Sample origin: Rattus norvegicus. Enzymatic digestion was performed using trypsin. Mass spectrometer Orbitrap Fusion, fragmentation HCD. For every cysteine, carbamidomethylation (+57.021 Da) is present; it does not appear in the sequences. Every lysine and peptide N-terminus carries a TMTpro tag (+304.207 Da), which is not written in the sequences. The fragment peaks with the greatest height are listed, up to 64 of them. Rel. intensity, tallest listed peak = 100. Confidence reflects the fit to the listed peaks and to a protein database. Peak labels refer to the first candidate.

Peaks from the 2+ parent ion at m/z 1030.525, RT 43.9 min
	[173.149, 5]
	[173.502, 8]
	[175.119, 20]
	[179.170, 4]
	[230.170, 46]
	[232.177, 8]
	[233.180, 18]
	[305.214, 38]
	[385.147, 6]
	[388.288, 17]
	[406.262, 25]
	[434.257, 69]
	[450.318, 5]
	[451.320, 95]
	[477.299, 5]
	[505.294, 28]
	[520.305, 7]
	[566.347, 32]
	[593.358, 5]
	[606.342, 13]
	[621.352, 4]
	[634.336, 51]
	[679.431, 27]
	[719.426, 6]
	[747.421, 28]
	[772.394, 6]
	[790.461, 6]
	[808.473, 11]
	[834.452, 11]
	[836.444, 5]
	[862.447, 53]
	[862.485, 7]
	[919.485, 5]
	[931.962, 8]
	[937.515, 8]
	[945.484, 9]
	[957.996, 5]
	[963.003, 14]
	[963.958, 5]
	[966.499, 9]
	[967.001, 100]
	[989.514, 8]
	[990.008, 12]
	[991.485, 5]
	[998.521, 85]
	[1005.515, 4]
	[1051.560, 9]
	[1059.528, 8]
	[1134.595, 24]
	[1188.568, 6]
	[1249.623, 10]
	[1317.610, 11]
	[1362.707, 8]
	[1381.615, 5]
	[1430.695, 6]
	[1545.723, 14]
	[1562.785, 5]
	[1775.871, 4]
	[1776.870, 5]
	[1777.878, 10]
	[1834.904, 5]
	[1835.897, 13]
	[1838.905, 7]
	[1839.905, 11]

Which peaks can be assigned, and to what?
451.320 (y1 +K); 566.347 (y2 +D); 679.431 (y3 +L); 808.473 (y4 +E); 937.515 (y5 +E); 1051.560 (y6 +N); 434.257 (b1 +E); 505.294 (b2 +A); 634.336 (b3 +E); 747.421 (b4 +L); 862.447 (b5 +D); 1381.615 (b9); 790.461 (y4-18); 1134.595 (y7-64); 1249.623 (y8-64); 1362.707 (y9-64); 1562.785 (y11-64); 945.484 (b6-64); 1059.528 (b7-64); 1188.568 (b8-64); 1317.610 (b9-64); 1430.695 (b10-64); 1545.723 (b11-64); 406.262 (a1); 477.299 (a2); 606.342 (a3); 719.426 (a4); 834.452 (a5); 998.521 (parent-64^2); 305.214 (whole tag)

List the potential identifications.
EAELDM[Oxidation]NEELDK
Confidence: confident

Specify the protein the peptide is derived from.
Platelet-activating factor acetylhydrolase IB subunit alpha (Pafah1b1, P63004), residues 34 to 45.

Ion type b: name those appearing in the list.
b1, b2, b3, b4, b5 and b9.

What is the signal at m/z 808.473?
You are looking at y4 at m/z 808.473, which corresponds to the last 4 residues (ELDK), charge 1+.